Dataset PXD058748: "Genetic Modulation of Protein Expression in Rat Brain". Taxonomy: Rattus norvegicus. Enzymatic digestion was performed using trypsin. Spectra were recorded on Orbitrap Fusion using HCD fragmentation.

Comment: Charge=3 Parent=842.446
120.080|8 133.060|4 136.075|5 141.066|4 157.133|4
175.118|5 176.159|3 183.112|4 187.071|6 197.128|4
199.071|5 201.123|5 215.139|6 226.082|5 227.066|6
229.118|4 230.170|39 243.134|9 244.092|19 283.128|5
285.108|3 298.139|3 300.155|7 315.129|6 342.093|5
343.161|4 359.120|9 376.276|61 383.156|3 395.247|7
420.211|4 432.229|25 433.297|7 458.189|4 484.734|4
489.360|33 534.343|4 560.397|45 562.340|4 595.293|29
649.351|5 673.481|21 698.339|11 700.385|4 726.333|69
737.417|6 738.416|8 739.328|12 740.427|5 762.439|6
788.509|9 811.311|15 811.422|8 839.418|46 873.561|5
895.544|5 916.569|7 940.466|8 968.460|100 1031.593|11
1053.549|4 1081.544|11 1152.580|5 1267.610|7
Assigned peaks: y1 = 376.276; y2 = 489.360; y3 = 560.397; y4 = 673.481; y5 = 788.509; y6 = 916.569; y7 = 1031.593; b2 = 432.229; b3 = 595.293; b4 = 726.333; b5 = 839.418; b6 = 968.460; b7 = 1081.544; b8 = 1152.580; b9 = 1267.610; a4 = 698.339; a5 = 811.422; a6 = 940.466; a7 = 1053.549; AD internal = 187.071; DI-28 internal = 201.123; LE-28 internal = 215.139; DI internal = 229.118; LE internal = 243.134; DQ internal = 244.092; IAD internal = 300.155; ADQ internal = 315.129; DQV internal = 343.161; DQD internal = 359.120; DQVD internal = 458.189; imm Y = 136.075; intact tag = 230.170
First choice: [+229.1629]-SDYMLEIADQVDQDIALK[+229.1629]
Chance of being right: 99%
PTMs: a TMT 6/10/11-plex tag on the N-terminus and a TMT 6/10/11-plex tag on K18
Monoisotopic mass: 2524.3137 Da
Share of listed intensity explained: 79%
Backbone bonds with an ion: 15 of 17
Protein: Focal adhesion kinase 1 (Ptk2, O35346)
Protein positions: 153-170
Taxon: Rattus norvegicus